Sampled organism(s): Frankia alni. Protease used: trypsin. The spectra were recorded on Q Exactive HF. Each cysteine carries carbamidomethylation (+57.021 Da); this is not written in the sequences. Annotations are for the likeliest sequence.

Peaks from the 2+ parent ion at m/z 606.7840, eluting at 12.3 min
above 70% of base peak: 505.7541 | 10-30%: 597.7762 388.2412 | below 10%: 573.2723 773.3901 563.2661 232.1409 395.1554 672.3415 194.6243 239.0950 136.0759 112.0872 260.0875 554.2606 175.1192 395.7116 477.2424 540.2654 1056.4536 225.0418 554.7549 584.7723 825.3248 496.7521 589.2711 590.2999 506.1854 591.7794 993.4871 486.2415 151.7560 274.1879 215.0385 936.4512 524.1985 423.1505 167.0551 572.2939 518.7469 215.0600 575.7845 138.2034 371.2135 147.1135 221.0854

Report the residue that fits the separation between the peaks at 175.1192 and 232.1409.
Gap of 57.0217 observed, consistent with residue mass 57.0215 for glycine (G).

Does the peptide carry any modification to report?
Yes, list deamidation on N2.

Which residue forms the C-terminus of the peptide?
R, that is, arginine.

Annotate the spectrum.
175.1192: y1; 232.1409: y2; 388.2412: y3; 590.2999: y5; 395.7116: y7^2; 477.2424: y8^2; 505.7541: y9^2; 563.2661: y10^2; 260.0875: b3; 423.1505: b4; 524.1985: b5; 825.3248: b8; 371.2135: y3-NH3; 486.2415: y4-NH3; 572.2939: y5-H2O; 573.2723: y5-NH3; 672.3415: y6-NH3; 773.3901: y7-NH3; 936.4512: y8-NH3; 496.7521: y9-H2O^2; 554.2606: y10-H2O^2; 554.7549: y10-NH3^2; 506.1854: b5-H2O; 395.1554: a4; 597.7762: p-H2O^2; 112.0872: imm(R-NH3); 136.0759: imm(Y)

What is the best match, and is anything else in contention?
1. SN[Deamidated]GYTVSDRGR (prob. 99%)

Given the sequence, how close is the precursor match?
The calculated m/z is 606.7838, so the error is +0.3 ppm.

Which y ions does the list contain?
y1, y2, y3, y5, y7, y8, y9 and y10.

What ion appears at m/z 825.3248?
The annotation at m/z 825.3248 is b8, which stands for the first 8 residues (SNGYTVSD), charge 1+.

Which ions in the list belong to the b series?
b3, b4, b5 and b8.